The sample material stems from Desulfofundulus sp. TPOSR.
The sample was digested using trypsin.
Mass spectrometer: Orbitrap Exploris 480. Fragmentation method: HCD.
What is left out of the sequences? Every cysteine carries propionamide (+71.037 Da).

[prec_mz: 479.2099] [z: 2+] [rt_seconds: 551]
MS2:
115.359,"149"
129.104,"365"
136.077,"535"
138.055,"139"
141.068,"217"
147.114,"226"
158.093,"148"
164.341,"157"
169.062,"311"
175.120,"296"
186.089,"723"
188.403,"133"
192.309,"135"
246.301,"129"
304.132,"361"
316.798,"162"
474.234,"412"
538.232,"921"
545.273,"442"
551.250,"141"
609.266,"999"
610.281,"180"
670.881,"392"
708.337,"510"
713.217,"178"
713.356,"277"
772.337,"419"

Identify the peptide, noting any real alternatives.
  ANYASM(+15.99)ER | almost certain

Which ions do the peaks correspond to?
imm Y 136.077 | a2 158.093 | b2-NH3 169.062 | y1 175.120 | b2 186.089 | y4-CH4SO 474.234 | y4 538.232 | y5-CH4SO 545.273 | y5 609.266 | y6-CH4SO 708.337 | y6 772.337

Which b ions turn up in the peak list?
b2.

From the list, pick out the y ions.
y1, y4, y5 and y6.